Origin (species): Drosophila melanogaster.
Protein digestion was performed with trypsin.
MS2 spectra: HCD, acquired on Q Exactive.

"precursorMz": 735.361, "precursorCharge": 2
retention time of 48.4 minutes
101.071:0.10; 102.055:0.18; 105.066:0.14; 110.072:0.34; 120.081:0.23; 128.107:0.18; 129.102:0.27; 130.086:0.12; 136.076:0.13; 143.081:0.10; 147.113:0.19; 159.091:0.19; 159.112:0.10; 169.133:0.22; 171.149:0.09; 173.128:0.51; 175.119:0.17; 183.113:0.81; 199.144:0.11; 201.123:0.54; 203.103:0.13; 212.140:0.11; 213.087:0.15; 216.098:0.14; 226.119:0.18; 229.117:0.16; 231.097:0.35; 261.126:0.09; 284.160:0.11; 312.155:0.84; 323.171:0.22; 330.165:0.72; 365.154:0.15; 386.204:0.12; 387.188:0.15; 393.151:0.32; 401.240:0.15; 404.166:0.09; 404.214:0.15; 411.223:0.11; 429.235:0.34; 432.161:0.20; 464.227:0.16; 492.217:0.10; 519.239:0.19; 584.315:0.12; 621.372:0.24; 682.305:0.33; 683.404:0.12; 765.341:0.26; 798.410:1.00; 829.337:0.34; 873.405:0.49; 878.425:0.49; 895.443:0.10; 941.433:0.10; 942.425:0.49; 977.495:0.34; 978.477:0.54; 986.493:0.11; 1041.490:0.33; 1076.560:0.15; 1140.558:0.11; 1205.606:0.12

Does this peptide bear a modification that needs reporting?
Yes, it carries oxidation on M7.

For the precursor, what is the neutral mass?
Computed: 1468.707 Da. Method: (m/z − 1.00728) × 2.

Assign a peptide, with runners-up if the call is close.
{"VTEVVIM[+15.9949]YDQEK": "high, 99%"}

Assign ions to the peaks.
101.071 imm. Q; 102.055 imm. E; 129.102 y(1)-H2O; 130.086 y(1)-NH3; 136.076 imm. Y; 147.113 y(1); 171.149 internal-VV-CO; 173.128 a(2); 183.113 b(2)-H2O; 199.144 internal-VV; 201.123 b(2); 203.103 internal-TE-CO; 213.087 internal-TE-H2O; 229.117 internal-EV; 231.097 internal-TE; 261.126 internal-IM[+15.9949]; 312.155 b(3)-H2O; 330.165 b(3); 386.204 y(3)-H2O; 387.188 y(3)-NH3; 401.240 a(4); 404.214 y(3); 411.223 b(4)-H2O; 429.235 b(4); 519.239 y(4); 682.305 y(5); 765.341 y(6)-CH4SO; 829.337 y(6); 878.425 y(7)-CH4SO; 942.425 y(7); 977.495 y(8)-CH4SO; 1041.490 y(8); 1076.560 y(9)-CH4SO; 1140.558 y(9); 1205.606 y(10)-CH4SO

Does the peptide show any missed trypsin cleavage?
No site was missed.

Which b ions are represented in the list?
b2, b3 and b4.